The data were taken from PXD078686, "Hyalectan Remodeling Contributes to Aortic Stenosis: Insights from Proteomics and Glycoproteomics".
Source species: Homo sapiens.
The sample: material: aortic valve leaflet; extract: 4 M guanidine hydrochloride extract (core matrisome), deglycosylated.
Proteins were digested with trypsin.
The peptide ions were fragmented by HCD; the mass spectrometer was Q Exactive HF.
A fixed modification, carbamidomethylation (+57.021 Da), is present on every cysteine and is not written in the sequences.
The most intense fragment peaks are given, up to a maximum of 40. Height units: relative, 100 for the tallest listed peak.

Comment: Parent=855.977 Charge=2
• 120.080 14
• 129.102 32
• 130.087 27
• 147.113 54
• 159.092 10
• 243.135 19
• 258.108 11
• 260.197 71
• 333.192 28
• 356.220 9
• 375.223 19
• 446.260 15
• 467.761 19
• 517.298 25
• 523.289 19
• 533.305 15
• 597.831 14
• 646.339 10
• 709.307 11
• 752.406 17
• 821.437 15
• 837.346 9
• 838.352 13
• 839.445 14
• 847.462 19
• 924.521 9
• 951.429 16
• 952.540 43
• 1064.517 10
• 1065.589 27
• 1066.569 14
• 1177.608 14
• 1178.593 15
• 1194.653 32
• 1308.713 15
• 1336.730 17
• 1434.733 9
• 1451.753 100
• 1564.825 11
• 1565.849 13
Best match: RFSTFLSLLEAADLK (near certain)
Mods: none
Formula: C79H127N19O23
Monoisotopic mass: 1709.9352 Da
Explained intensity: 71%
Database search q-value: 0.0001
Source protein: Periostin (POSTN, Q15063)
Position in protein: 508-522
Ions assigned:
imm F	120.080
y1-H2O	129.102
y1-NH3	130.087
y1	147.113
int(LE)	243.135
int(AAD)	258.108
y2	260.197
int(LLE)	356.220
y3	375.223
y4	446.260
b8-H2O++	467.761
y5	517.298
b9++	533.305
b10++	597.831
y6	646.339
b6	752.406
b7-H2O	821.437
b7	839.445
parent-NH3++	847.462
b10-NH3	1177.608
b10	1194.653
b12	1336.730
b13-NH3	1434.733
b13	1451.753
b14	1564.825